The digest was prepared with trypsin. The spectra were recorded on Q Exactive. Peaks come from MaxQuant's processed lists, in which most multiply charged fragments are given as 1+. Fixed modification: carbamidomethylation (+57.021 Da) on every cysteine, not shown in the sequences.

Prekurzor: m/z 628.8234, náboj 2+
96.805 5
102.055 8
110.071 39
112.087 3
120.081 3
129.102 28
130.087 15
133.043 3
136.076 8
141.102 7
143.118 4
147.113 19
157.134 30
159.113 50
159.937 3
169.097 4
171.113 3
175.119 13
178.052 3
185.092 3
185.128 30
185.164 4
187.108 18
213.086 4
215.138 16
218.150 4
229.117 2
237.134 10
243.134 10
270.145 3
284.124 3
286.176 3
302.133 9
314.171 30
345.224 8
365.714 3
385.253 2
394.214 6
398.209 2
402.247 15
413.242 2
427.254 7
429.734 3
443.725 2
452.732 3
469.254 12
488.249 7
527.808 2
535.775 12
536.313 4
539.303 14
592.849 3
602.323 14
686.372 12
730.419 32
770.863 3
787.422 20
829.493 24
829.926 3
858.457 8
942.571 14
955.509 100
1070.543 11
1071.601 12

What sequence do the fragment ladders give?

Taking the precursor at m/z 628.8234 with its charge of 2+, we get a neutral mass of 1255.632 Da.

Reading from the C-terminal end, the y series starts at water plus a proton (19.018):
y1 175.119: +156.101 = R
y3 345.224: +170.105 = maybe A + V, or G + L/I; order not shown
y4 402.247: +57.023 = G
y5 539.303: +137.056 = H
y6 686.372: +147.069 = F
y7 787.422: +101.050 = T
y8 858.457: +71.035 = A
y9 955.509: +97.052 = P
y10 1070.543: +115.034 = D
Step from the last y ion to MH+: 186.10 = maybe W, or S + V; order not shown

From the N-terminus, the b series, with one proton (1.007) as its origin:
b2 187.108: +186.101 = maybe S + V; order not shown
b3 302.133: +115.025 = D

Combined: (186.101 Da)DPATFHG(170.105 Da)R. These steps give only the mass of each gap.

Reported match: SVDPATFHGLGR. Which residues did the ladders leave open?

186.101 = SV (calculated 186.100)
170.105 = LG (calculated 170.106)
The peptide's calculated mass is 1255.631 Da.

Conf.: very strong
Peak assignments: y9+ at 955.509; a2+ at 159.113; imm(H) at 110.071; y7+ at 787.422; b2+ at 187.108; y4+ at 402.247; y5+ at 539.303; y1+ at 175.119; y10++ at 535.775; y9-H2O++ at 469.254; y6+ at 686.372; y10+ at 1070.543; b3+ at 302.133; y8+ at 858.457; y3+ at 345.224; y7++ at 394.214; GL-CO internal at 143.118; b2-H2O+ at 169.097; DP internal at 213.086; imm(R-NH3) at 112.087; y8++ at 429.734; imm(F) at 120.081; GL internal at 171.113; b3-H2O+ at 284.124; PAT internal at 270.145; DP-CO internal at 185.092